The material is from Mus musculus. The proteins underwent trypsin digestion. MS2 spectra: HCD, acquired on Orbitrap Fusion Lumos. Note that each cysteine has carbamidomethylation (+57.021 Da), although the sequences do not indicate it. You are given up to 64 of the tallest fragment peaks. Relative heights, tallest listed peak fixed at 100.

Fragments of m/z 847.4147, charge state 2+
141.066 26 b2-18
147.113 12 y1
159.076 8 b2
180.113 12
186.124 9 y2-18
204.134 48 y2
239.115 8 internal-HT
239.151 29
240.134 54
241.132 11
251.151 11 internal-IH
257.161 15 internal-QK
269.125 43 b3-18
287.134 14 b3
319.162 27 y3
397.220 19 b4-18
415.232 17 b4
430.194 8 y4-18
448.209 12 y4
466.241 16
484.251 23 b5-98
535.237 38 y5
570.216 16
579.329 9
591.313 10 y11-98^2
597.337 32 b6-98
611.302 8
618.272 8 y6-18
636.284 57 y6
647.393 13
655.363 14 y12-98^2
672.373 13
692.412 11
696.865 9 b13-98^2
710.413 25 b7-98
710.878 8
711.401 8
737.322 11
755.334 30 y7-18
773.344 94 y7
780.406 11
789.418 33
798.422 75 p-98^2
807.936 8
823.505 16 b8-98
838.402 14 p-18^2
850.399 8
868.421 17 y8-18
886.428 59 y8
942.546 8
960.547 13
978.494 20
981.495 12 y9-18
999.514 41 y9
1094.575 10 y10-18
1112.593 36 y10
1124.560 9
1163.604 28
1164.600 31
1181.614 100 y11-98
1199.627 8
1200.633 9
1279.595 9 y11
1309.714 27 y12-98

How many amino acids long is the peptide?
15 residues.

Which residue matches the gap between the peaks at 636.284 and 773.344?
Delta = 137.060; match: histidine (H) (residue mass 137.059).

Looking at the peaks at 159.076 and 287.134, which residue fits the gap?
The interval measures 128.058 and matches glutamine (Q), residue mass 128.059.

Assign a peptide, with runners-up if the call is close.
#1 GTQKS(ph)IIIHTSEDGK - 0.99